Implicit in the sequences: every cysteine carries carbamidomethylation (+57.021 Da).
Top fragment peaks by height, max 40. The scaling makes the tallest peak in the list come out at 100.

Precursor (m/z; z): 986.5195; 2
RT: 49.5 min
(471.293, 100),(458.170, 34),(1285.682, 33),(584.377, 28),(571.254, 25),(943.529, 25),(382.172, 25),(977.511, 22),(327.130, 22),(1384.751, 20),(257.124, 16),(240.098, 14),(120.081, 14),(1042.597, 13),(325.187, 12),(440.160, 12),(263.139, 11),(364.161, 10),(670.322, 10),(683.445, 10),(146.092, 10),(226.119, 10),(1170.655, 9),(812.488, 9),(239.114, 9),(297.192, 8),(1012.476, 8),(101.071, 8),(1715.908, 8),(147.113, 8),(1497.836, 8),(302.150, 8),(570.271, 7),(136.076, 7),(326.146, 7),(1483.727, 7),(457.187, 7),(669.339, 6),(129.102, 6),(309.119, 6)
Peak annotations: y1 at 147.113, y5 at 471.293, y6 at 584.377, y7 at 683.445, y8 at 812.488, y9 at 943.529, y10 at 1042.597, y11 at 1170.655, y12 at 1285.682, y13 at 1384.751, y14 at 1497.836, y16 at 1715.908, b2 at 257.124, y1-H2O at 129.102, b2-H2O at 239.114, b2-NH3 at 240.098, b3-H2O at 326.146, b3-NH3 at 327.130, b4-H2O at 457.187, b4-NH3 at 458.170, b5-H2O at 570.271, b5-NH3 at 571.254, b6-H2O at 669.339, b6-NH3 at 670.322, b9-NH3 at 1012.476, b13-H2O at 1483.727, a1 at 101.071, precursor-H2O^2 at 977.511, PGA internal at 226.119, PGAV internal at 325.187
Interpretation: QQSMLVDQVMEVLPGAVK
Certainty: 0.99
Mods: none | Chemical formula: C85H146N22O27S2 | Calculated monoisotopic mass: 1971.0169 Da | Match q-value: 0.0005 | Species: Legionella pneumophila | Measured neutral mass: 1971.024 Da | Order taken from the database: S3-M4, P14-V17

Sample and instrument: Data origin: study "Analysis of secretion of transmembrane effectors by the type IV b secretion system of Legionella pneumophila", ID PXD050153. Organism of origin: Legionella pneumophila. The proteins were cleaved with trypsin. Spectra were recorded on Q Exactive using HCD fragmentation.